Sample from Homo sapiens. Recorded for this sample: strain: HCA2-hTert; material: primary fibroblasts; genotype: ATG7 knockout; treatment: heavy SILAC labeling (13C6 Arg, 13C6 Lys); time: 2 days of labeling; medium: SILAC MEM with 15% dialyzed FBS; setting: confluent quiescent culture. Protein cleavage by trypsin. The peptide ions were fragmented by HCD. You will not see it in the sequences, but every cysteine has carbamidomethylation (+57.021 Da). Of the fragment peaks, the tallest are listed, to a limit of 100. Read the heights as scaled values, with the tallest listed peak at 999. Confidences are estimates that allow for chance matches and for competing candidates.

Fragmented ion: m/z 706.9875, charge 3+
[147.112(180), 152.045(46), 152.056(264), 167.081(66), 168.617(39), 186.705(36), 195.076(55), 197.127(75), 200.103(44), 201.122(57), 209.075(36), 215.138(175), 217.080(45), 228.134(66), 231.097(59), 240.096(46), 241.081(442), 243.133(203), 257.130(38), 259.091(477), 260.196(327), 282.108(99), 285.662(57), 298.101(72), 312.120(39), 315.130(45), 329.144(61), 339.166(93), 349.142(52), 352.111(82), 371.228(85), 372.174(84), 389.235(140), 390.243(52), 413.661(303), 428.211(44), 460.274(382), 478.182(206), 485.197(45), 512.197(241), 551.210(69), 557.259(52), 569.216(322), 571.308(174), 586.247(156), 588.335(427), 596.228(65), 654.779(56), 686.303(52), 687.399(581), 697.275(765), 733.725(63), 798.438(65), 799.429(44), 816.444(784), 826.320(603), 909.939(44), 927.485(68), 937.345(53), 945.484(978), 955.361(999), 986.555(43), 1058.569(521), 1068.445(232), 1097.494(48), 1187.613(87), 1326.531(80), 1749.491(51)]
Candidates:
  (ac)-M(ox)SPDEGQEELEEVQAELK | fairly high
Error: +4.5 ppm
Protein match: Putative divalent cation/proton antiporter TMEM165 (TMEM165, Q9HC07)
Protein positions: 181-198
Species: Homo sapiens
Precursor neutral mass: 2117.941 Da
Order not shown by the fragments: M1-E8
Peak identities: 147.112 is y1 | 260.196 is y2 | 389.235 is y3 | 460.274 is y4 | 588.335 is y5 | 687.399 is y6 | 816.444 is y7 | 945.484 is y8 | 1058.569 is y9 | 1187.613 is y10 | 371.228 is y3-H2O | 571.308 is y5-NH3 | 285.662 is y5-H2O²⁺ | 798.438 is y7-H2O | 315.130 is internal-EGQ | 329.144 is internal-QAE | 372.174 is internal-EEL | 428.211 is internal-EVQA